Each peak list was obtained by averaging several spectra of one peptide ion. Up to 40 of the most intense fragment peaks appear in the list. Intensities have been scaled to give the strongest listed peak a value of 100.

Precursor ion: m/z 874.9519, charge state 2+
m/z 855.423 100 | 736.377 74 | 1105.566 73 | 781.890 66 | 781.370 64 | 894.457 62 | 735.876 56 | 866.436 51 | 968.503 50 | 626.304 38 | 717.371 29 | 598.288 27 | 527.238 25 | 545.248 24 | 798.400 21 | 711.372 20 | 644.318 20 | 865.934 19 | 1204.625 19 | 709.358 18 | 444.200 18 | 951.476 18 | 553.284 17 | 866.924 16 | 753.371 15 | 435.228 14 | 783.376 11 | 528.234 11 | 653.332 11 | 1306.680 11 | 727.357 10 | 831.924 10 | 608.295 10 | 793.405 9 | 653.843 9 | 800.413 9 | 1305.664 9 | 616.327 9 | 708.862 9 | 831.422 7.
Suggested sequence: SVEQTVHLGSIYRPY
Probability correct: 0.99
Chemical formula: C79H121N21O24
Monoisotopic mass: 1747.8893 Da
Explained intensity: 89%
Cleavages seen: 13 of 14
Order taken from the database: P14-Y15
Fragment assignments:
m/z 855.423 100 y7+ | 736.377 74 b13++ 13C | 1105.566 73 y9+ | 781.890 66 y13++ | 781.370 64 b7+ | 894.457 62 b8+ | 735.876 56 b13++ | 866.436 51 n/a | 968.503 50 y8+ | 626.304 38 b6-H2O+ | 717.371 29 y12++ | 598.288 27 y4+ | 527.238 25 b5-H2O+ | 545.248 24 b5+ | 798.400 21 y6+ | 711.372 20 y5+ | 644.318 20 b6+ | 865.934 19 parent-H2O++ | 1204.625 19 y10+ | 709.358 18 n/a | 444.200 18 b4+ | 951.476 18 b9+ | 553.284 17 y9++ | 866.924 16 n/a | 753.371 15 a7+ | 435.228 14 y3+ | 783.376 11 n/a | 528.234 11 b5-H2O+ 13C | 653.332 11 y11++ | 1306.680 11 y11+ 13C | 727.357 10 b13-NH3++ | 831.924 10 y14++ 13C | 608.295 10 n/a | 793.405 9 n/a | 653.843 9 y11++ 13C | 800.413 9 n/a | 1305.664 9 y11+ | 616.327 9 a6+ | 708.862 9 y12-NH3++ | 831.422 7 y14++.

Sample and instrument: Source species: Zea mays. These are CID spectra.